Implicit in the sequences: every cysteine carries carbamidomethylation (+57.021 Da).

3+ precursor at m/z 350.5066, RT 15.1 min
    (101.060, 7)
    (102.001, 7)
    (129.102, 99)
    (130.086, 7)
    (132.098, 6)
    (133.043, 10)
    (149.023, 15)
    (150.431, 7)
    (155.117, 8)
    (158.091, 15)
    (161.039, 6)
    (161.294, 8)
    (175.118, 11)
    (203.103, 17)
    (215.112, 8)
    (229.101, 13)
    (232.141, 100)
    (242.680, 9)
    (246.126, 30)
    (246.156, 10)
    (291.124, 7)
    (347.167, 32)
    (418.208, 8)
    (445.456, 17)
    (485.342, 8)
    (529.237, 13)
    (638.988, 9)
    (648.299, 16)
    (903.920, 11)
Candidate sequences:
1. CIKTEADGR 99%
Mods: only the fixed ones
Chemical formula: C41H72N14O16S
Precursor error: +0.8 ppm
Intensity explained: 47%
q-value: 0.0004
Precursor neutral mass: 1048.498 Da
Labelled peaks: y1 (175.118) | y2 (232.141) | y3 (347.167) | y4 (418.208) | y6 (648.299) | y1-NH3 (158.091) | y2-NH3 (215.112) | y5-H2O (529.237) | a1 (133.043) | a2 (246.126)

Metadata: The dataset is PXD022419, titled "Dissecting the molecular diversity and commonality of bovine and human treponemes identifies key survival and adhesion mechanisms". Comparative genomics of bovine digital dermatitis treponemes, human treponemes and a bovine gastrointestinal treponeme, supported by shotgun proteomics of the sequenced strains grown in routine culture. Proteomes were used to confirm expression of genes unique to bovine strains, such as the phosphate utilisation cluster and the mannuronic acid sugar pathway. The sample: material: cell pellet. The protein sample was treated with trypsin for digestion. What were the spectra measured on? Q Exactive.